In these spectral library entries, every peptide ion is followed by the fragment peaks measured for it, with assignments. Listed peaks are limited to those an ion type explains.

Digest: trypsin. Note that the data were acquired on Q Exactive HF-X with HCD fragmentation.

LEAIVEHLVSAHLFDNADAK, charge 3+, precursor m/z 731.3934
1) 102.057:9 "E immonium"
2) 110.073:45 "H immonium"
3) 120.083:10 "F immonium"
4) 129.104:38 "y1-H2O"
5) 130.088:11 "y1-NH3"
6) 147.115:27 "y1"
7) 157.136:14 "internal-AI-CO"
8) 185.131:10 "internal-AI"
9) 200.141:10 "y2-H2O"
10) 215.142:80 "a2"
11) 218.153:70 "y2"
12) 243.137:100 "b2"
13) 251.153:10 "internal-HL"
14) 267.113:9 "internal-EH"
15) 314.175:96 "b3"
16) 333.180:10 "y3"
17) 366.181:13 "internal-VEH"
18) 399.265:18 "a4"
19) 427.262:14 "b4"
20) 479.268:14 "internal-IVEH"
21) 515.756:12 "y9^2"
22) 518.264:19 "y5"
23) 633.293:12 "y6"
24) 650.366:14 "b12^2"
25) 650.683:17 "y18^3"
26) 700.869:10 "y13^2"
27) 769.400:25 "y14^2"
28) 780.360:36 "y7"
29) 792.435:9 "b7"
30) 833.924:25 "y15^2"
31) 883.460:38 "y16^2"
32) 893.448:28 "y8"
33) 940.002:16 "y17^2"
34) 975.522:40 "y18^2"
35) 988.012:13 "b18^2"
36) 1030.504:13 "y9"
37) 1031.527:10 "y19-NH3^2"
38) 1040.039:9 "y19^2"
39) 1188.579:21 "y11"
40) 1287.650:16 "y12"
Confidence: 99%

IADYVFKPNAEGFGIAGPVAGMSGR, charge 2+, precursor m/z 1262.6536
1) 136.077:4 "Y immonium"
2) 175.121:4 "y1"
3) 232.143:4 "y2"
4) 263.142:8 "internal-YV"
5) 276.174:26 "internal-FK"
6) 279.100:6 "internal-DY"
7) 300.159:26 "b3"
8) 319.177:8 "y3"
9) 350.138:10 "internal-ADY"
10) 375.243:5 "internal-VFK"
11) 378.171:12 "internal-DYV"
12) 410.214:5 "internal-YVF"
13) 435.229:24 "a4"
14) 449.208:40 "internal-ADYV"
15) 463.224:29 "b4"
16) 507.240:12 "y5"
17) 525.241:4 "internal-DYVF"
18) 534.299:21 "a5"
19) 562.294:42 "b5"
20) 578.278:12 "y6"
21) 681.367:8 "a6"
22) 709.364:23 "b6"
23) 774.402:8 "y8"
24) 831.423:19 "y9"
25) 837.460:11 "b7"
26) 844.427:6 "y18^2"
27) 902.462:18 "y10"
28) 908.475:19 "y19^2"
29) 982.010:13 "y20^2"
30) 1031.543:6 "y21^2"
31) 1072.568:13 "y12"
32) 1113.082:16 "y22^2"
33) 1219.639:4 "y13"
34) 1248.638:7 "b11"
35) 1253.651:4 "precursor-H2O^2"
36) 1254.144:12 "precursor-NH3^2"
37) 1276.661:19 "y14"
38) 1405.706:7 "y15"
39) 1476.739:5 "y16"
40) 1590.792:4 "y17"
41) 1687.842:100 "y18"
42) 1815.951:8 "y19"
Confidence: 99%

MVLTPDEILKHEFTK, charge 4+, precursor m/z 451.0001
1) 102.057:7 "E immonium"
2) 104.054:46 "M immonium"
3) 110.073:5 "H immonium"
4) 120.083:7 "F immonium"
5) 129.104:34 "y1-H2O"
6) 130.088:9 "y1-NH3"
7) 147.114:16 "y1"
8) 185.094:5 "internal-PD-CO"
9) 185.167:24 "internal-VL-CO"
10) 187.147:42 "internal-LT-CO"
11) 199.183:17 "internal-IL-CO"
12) 203.124:100 "a2"
13) 213.090:12 "internal-PD"
14) 213.162:12 "internal-VL"
15) 215.142:32 "internal-LT"
16) 227.180:7 "internal-IL"
17) 231.119:33 "b2"
18) 243.136:5 "internal-EI"
19) 245.081:6 "internal-DE"
20) 248.163:10 "y2"
21) 331.173:8 "y5^2"
22) 342.133:18 "internal-PDE"
23) 344.204:5 "b3"
24) 395.232:11 "y3"
25) 445.253:6 "b4"
26) 452.916:37 "y11^3"
27) 455.219:9 "internal-PDEI"
28) 486.600:5 "y12^3"
29) 508.307:6 "y8^2"
30) 524.279:9 "y4"
31) 563.822:11 "y9-H2O^2"
32) 568.306:5 "internal-PDEIL"
33) 572.830:15 "y9^2"
34) 630.344:20 "y10^2"
35) 661.339:23 "y5"
36) 669.864:9 "y11-H2O^2"
37) 678.869:79 "y11^2"
38) 720.389:5 "y12-H2O^2"
39) 729.395:23 "y12^2"
40) 789.437:16 "y6"
41) 902.522:14 "y7"
42) 1015.602:5 "y8"
Confidence: 99%

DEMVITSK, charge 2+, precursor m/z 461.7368
1) 102.057:13 "E immonium"
2) 104.055:15 "M immonium"
3) 129.104:29 "y1-H2O"
4) 130.088:10 "y1-NH3"
5) 147.115:29 "y1"
6) 185.167:4 "internal-VI-CO"
7) 197.131:3 "internal-IT-H2O"
8) 203.124:10 "internal-MV-CO"
9) 213.163:4 "internal-VI"
10) 215.141:7 "internal-IT"
11) 216.137:5 "y2-H2O"
12) 217.085:100 "a2"
13) 231.119:14 "internal-MV"
14) 234.148:27 "y2"
15) 245.080:81 "b2"
16) 317.185:4 "y3-H2O"
17) 335.197:53 "y3"
18) 344.206:5 "internal-MVI"
19) 358.113:3 "b3-H2O"
20) 376.122:14 "b3"
21) 430.274:4 "y4-H2O"
22) 448.282:44 "y4"
23) 547.352:46 "y5"
24) 660.387:3 "y6-H2O"
25) 678.394:58 "y6"
Confidence: 99%